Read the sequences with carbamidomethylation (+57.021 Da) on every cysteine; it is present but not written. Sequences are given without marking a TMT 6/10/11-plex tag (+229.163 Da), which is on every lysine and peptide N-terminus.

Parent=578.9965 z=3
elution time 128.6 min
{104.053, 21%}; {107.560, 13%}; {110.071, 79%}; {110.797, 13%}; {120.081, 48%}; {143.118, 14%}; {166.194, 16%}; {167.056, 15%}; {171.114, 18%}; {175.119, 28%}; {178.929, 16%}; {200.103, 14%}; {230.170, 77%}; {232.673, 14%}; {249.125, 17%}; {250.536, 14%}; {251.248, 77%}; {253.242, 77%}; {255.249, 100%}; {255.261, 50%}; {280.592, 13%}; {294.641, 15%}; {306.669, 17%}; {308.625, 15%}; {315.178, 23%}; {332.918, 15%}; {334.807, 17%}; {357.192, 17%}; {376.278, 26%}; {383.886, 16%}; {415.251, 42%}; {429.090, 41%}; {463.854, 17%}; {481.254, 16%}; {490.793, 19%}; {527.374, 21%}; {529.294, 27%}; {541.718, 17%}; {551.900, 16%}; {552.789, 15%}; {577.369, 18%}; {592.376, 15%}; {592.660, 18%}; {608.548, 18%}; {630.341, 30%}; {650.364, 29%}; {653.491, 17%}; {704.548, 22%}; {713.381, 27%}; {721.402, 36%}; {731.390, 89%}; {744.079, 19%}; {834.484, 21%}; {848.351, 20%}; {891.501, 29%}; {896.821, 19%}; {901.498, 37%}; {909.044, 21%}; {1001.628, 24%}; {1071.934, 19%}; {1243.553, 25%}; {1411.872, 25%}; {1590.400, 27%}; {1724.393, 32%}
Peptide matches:
1) ANNTTLGLAAGVFTR	99%
Modifications: only the fixed ones
Theoretical neutral mass: 1733.9627 Da
Mass error: +2.8 ppm
Explained intensity: 30%
Bonds covered: 9 of 14
Protein: Aldehyde dehydrogenase 9 family, member A1b (A0A3Q2CZ46)
Location: 431-445
Assignments: {"175.119": "y1 +R", "650.364": "y6", "721.402": "y7 +A", "834.484": "y8 +L", "891.501": "y9 +G", "415.251": "b2 +AN", "529.294": "b3 +N", "630.341": "b4 +T", "731.390": "b5 +T", "901.498": "b7 +LG", "713.381": "b5-H2O", "200.103": "int(AAG)", "120.081": "imm. F", "230.170": "tag ion"}

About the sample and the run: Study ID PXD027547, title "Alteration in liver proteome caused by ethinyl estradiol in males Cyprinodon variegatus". The sample under study is from Cyprinodon variegatus. Recorded for this sample: run type: fraction series; material: liver; sex: male; TMT mix: 5 ethinyl estradiol 100 ng/L pools and 5 solvent control (DMSO) pools; time: 7 days exposure. Peptides were produced with trypsin as the protease. Measurements were performed with LTQ Orbitrap Elite as the instrument.